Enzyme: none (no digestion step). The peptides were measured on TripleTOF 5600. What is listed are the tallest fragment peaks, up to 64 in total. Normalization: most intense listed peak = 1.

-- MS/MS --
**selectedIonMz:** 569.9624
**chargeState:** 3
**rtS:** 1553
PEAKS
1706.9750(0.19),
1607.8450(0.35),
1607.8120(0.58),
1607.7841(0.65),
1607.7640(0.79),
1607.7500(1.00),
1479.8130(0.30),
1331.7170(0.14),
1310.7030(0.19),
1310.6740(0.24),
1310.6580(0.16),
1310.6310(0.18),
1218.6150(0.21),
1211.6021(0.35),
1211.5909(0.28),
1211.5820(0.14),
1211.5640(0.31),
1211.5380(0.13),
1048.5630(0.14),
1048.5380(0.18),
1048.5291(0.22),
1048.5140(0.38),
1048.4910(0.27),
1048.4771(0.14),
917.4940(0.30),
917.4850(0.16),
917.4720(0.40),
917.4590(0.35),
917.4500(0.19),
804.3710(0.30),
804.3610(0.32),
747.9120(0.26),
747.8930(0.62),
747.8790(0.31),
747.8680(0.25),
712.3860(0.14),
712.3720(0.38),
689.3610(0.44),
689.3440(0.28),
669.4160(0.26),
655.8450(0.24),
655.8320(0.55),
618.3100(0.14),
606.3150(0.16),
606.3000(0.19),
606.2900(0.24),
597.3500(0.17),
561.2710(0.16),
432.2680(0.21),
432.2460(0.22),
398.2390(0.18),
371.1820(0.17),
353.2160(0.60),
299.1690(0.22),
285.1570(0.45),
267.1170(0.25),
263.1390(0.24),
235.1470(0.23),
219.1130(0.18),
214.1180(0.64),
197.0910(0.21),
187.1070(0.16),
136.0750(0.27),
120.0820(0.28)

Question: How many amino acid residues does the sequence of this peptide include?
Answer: Residues: 15.

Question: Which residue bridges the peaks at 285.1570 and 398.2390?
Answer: Here the gap is 113.0820, a match for leucine or isoleucine (L/I) with its residue mass of 113.0841.

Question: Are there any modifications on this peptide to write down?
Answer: None to report.

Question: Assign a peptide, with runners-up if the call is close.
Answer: VNAIVYMIDAADREK, 99%

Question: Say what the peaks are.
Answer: 136.0750 [Imm-Y], 197.0910 [b2-NH3], 214.1180 [b2], 285.1570 [b3], 299.1690 [internal NAI], 398.2390 [b4], 432.2460 [y3], 606.2900 [y10²⁺], 618.3100 [y5], 655.8320 [y11²⁺], 689.3610 [y6], 712.3720 [y12²⁺], 747.8790 [y13²⁺], 804.3710 [y7], 917.4720 [y8], 1048.5140 [y9], 1211.5640 [y10], 1310.6310 [y11]

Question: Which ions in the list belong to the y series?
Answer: y3, y5, y6, y7, y8, y9, y10, y11, y12 and y13.

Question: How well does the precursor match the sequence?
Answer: The error is -0.5 ppm, given a calculated m/z of 569.9627.

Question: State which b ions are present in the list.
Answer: b2, b3 and b4.

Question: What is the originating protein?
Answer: ADP-ribosylation factor-like protein 8B (ARL8B, Q9NVJ2), residues 89 to 103.